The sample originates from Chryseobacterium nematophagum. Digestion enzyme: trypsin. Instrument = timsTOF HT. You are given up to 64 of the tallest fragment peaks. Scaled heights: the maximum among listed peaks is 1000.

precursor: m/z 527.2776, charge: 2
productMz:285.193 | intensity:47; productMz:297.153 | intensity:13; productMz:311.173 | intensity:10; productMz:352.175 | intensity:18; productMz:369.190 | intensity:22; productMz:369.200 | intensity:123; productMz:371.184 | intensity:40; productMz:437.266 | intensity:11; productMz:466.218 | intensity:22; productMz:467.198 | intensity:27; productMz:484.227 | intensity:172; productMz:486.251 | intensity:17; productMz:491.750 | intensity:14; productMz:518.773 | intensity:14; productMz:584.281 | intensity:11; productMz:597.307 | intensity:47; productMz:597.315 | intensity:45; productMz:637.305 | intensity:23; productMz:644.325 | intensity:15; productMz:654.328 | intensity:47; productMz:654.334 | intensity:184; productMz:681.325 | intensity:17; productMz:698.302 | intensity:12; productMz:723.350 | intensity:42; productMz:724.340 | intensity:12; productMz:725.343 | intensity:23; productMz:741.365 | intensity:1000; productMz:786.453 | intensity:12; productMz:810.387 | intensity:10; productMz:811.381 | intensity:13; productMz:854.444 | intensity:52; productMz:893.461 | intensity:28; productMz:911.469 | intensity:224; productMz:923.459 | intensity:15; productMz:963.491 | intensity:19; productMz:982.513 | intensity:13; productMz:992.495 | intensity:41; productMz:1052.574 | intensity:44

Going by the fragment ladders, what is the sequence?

The precursor, m/z 527.2776 with charge state 2+, has neutral mass 1052.541 Da.

Take water plus a proton (19.018) as the start and read the y series from the C-terminus:
y? 369.200: +350.182 = a gap of unknown composition
y? 484.227: +115.027 = possibly D
y? 597.307: +113.080 = L/I
y? 654.334: +57.027 = G
y? 741.365: +87.031 = S
y? 854.444: +113.079 = L/I
y? 911.469: +57.025 = G
y? 982.513: +71.044 = A
Between the last y ion and the whole peptide (MH+): 71.03 = A

From these steps alone: AAGLSGL{115.027}{350.182}. Read L as L or I.

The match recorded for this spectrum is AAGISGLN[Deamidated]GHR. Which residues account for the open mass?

N[Deamidated] accounts for the 115.027 gap (calc. 115.027).
GHR accounts for the 350.182 gap (calc. 350.181).
Calculated mass 1052.536 Da; observed 1052.541 Da.

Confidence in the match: 0.99
Fragment matches:
mz,ion
369.20,y3
484.23,y4
597.31,y5
654.33,y6
741.37,y7
371.18,y7++
854.44,y8
911.47,y9
982.51,y10
491.75,y10++
352.18,y3-NH3
466.22,y4-H2O
467.20,y4-NH3
637.31,y6-NH3
723.35,y7-H2O
724.34,y7-NH3
893.46,y9-H2O
725.34,b9-NH3